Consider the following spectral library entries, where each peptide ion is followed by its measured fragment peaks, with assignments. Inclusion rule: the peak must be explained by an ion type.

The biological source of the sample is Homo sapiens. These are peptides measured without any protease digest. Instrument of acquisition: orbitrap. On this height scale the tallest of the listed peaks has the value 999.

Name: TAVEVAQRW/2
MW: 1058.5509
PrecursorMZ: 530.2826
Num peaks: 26
143.118 62 int(AV-CO)
145.098 539 a2
171.113 50 int(AV)
173.093 575 b2
200.103 49 int(AQ)
201.124 181 int(VE-CO)
205.098 38 y1
229.119 184 int(VE)
254.150 21 b3-H2O
272.161 105 b3
300.156 31 int(AVE)
328.188 26 int(VEV)
344.173 85 y2-NH3
361.200 62 y2
401.204 44 b4
455.275 23 int(VAQR)
472.229 59 y3-NH3
489.258 87 y3
543.266 30 y4-NH3
560.295 467 y4
659.364 710 y5
770.396 107 y6-H2O
771.387 41 y6-NH3
788.407 999 y6
887.476 576 y7
958.514 86 y8
Match probability: 0.99

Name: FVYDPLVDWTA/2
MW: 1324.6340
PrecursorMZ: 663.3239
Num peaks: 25
120.081 721 immonium F
136.076 435 immonium Y
159.092 827 immonium W
173.092 145 y2-H2O
183.149 135 int(PL-CO)
191.102 689 y2
211.144 256 int(PL)
219.149 999 a2
247.144 442 b2
274.118 147 int(DW-CO)
288.134 67 int(WT)
302.113 253 int(DW)
310.212 224 int(PLV)
326.170 125 int(DPL)
403.161 116 int(DWT)
425.239 692 int(DPLV)
474.198 145 y4-H2O
489.235 76 int(YDPL)
525.234 199 b4
611.317 58 int(PLVDW)
735.370 331 b6
783.403 77 y7-H2O
801.413 57 y7
834.438 312 b7
949.466 360 b8
Match probability: 0.99

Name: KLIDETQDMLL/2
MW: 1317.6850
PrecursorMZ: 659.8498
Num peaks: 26
101.071 18 immonium Q
104.053 221 immonium M
132.102 133 y1
230.114 17 int(TQ)
242.186 16 b2
244.093 26 int(QD)
245.131 15 int(ML)
245.186 197 y2
247.074 18 int(DM)
337.259 19 b3-H2O
345.140 34 int(TQD)
355.270 87 b3
452.286 17 b4-H2O
463.728 17 b8-NH3++
470.297 41 b4
599.338 39 b5
700.387 42 b6
828.440 59 b7
925.462 21 b8-H2O
926.446 16 b8-NH3
943.473 999 b8
1046.511 41 a9
1056.500 62 b9-H2O
1057.489 49 b9-NH3
1074.513 891 b9
1187.598 121 b10
Match probability: 0.99

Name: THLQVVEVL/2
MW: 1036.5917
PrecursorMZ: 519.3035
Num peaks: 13
72.081 610 immonium V
74.061 159 a1
84.045 67 immonium E-H2O
86.097 999 immonium L/I
102.055 107 immonium E
110.071 104 immonium H
132.102 649 y1
231.170 83 y2
480.256 55 b4
579.323 180 b5
678.393 99 b6
807.436 296 b7
906.501 58 b8
Match probability: 0.90

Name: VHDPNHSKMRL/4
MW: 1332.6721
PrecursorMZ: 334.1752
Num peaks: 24
110.072 999 immonium H
209.140 74 a2
225.097 61 int(HS)
237.134 355 b2
252.109 66 int(NH)
253.093 678 int(HD)
257.814 45 y6+++
288.203 96 y2
349.162 77 int(PNH)
352.161 497 b3
377.212 101 y6-H2O++
419.243 448 y3
464.188 116 int(HDPN)
482.759 50 y8-H2O++
547.336 213 y4
549.282 54 y9++
634.369 707 y5
771.424 328 y6
868.446 281 y7-NH3
885.469 340 y7
965.499 923 y8-NH3
982.522 945 y8
1217.589 467 y10-NH3
1234.608 430 y10
Match probability: 0.99